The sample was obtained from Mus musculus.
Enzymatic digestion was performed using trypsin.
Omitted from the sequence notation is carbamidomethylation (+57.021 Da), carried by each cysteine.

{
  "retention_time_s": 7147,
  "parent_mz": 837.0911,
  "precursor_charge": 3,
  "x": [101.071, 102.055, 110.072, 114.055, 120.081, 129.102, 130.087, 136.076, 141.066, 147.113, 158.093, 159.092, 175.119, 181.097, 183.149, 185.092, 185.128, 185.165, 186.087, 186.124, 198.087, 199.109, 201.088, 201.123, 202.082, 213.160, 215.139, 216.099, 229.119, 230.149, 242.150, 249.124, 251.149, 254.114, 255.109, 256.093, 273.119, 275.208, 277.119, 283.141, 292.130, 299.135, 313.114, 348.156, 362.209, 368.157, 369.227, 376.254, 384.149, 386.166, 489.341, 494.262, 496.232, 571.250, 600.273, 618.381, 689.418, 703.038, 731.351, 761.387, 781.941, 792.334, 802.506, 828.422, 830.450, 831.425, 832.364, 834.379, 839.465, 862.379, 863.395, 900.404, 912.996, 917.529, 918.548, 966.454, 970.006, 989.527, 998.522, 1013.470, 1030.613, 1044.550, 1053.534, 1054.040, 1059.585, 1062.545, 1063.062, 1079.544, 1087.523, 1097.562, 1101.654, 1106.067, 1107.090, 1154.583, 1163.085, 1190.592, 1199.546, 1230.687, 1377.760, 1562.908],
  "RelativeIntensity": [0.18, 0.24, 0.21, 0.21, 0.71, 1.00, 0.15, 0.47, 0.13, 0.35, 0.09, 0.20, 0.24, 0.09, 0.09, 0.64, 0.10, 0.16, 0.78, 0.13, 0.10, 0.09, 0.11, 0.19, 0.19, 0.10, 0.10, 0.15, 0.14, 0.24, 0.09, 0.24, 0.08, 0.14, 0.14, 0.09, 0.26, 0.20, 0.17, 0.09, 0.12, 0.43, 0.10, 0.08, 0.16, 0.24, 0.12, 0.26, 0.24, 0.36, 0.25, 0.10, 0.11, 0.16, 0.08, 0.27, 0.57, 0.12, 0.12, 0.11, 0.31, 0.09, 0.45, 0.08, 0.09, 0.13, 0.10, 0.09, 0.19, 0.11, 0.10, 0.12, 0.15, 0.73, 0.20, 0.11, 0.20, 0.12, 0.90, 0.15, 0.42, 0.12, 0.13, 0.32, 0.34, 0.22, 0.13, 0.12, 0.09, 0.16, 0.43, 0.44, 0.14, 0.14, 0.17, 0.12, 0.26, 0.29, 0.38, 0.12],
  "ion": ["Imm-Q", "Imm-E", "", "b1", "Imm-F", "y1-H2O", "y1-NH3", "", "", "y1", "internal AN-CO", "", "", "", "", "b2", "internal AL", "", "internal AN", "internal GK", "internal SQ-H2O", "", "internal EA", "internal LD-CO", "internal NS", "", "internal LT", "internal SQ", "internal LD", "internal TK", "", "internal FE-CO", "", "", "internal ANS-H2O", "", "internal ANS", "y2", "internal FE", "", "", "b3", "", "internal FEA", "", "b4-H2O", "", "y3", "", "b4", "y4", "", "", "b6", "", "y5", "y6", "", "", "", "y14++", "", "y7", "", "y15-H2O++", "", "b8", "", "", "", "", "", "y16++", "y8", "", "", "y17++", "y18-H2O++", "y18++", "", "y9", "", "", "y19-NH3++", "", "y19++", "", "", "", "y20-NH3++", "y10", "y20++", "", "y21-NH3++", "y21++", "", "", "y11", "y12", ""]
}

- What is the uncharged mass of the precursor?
  Using (m/z − 1.00728) × 3, the mass is 2508.251 Da.

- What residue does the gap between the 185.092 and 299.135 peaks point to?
  A residue mass of 114.043, that of asparagine (N), matches the observed gap of 114.043.

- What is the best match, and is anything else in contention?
  [Acetyl]-AANSQGNFDGKFEALDLAELTKK, 0.99

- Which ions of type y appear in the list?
  y1, y2, y3, y4, y5, y6, y7, y8, y9, y10, y11, y12, y14, y16, y17, y18, y19, y20 and y21.

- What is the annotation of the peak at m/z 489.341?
  Peak m/z 489.341 -> y4: the last 4 residues (LTKK), charge 1+.